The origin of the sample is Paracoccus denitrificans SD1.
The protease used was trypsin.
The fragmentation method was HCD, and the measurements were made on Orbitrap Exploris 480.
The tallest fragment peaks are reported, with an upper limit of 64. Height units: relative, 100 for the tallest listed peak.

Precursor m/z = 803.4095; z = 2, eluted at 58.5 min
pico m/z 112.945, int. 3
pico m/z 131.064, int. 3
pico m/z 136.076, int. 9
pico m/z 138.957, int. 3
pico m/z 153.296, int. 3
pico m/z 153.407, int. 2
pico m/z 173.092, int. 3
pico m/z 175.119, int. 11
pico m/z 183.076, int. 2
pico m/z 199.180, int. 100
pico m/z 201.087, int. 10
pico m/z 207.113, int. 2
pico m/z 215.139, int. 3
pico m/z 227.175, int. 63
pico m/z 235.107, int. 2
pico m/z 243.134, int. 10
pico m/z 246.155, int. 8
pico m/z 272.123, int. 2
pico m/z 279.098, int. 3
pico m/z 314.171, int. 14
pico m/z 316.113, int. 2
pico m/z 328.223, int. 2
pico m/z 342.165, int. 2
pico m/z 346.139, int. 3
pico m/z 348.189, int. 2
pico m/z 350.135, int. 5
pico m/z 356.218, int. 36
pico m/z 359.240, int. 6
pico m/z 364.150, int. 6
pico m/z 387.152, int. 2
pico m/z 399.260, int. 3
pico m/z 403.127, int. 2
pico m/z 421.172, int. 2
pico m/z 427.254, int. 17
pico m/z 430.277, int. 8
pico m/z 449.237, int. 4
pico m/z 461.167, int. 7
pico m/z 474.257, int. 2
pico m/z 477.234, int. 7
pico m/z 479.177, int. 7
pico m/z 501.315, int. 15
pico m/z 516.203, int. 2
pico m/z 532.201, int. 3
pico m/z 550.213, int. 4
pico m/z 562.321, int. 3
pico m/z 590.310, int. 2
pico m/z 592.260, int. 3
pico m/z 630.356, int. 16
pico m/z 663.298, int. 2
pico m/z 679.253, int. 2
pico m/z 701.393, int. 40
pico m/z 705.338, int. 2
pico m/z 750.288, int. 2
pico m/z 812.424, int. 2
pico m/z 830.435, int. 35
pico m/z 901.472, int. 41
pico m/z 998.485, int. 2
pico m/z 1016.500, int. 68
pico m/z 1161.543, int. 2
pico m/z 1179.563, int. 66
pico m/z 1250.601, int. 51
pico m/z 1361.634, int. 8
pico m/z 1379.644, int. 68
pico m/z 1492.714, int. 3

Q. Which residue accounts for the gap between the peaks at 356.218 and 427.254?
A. Taking the difference yields 71.036, in agreement with alanine (A), residue mass 71.037.

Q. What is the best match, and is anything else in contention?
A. IIEAYDAEAEAALAR, very strong, 99%

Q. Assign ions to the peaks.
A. {"136.076": "Y immonium", "173.092": "EA-CO internal", "175.119": "y1+", "183.076": "EA-H2O internal", "199.180": "a2+", "201.087": "EA internal", "207.113": "AY-CO internal", "215.139": "IE-CO internal", "227.175": "b2+", "235.107": "AY internal", "243.134": "IE internal", "246.155": "y2+", "272.123": "AEA internal", "279.098": "YD internal", "314.171": "IEA internal", "316.113": "DAE internal", "328.223": "a3+", "346.139": "EAY-H2O internal", "350.135": "AYD internal", "356.218": "b3+", "359.240": "y3+", "364.150": "EAY internal", "387.152": "DAEA internal", "399.260": "a4+", "421.172": "AYDA internal", "427.254": "b4+", "430.277": "y4+", "477.234": "IEAY internal", "479.177": "EAYD internal", "501.315": "y5+", "630.356": "y6+", "701.393": "y7+", "705.338": "b6+", "812.424": "y8-H2O+", "830.435": "y8+", "901.472": "y9+", "998.485": "y10-H2O+", "1016.500": "y10+", "1161.543": "y11-H2O+", "1179.563": "y11+", "1250.601": "y12+", "1361.634": "y13-H2O+", "1379.644": "y13+", "1492.714": "y14+"}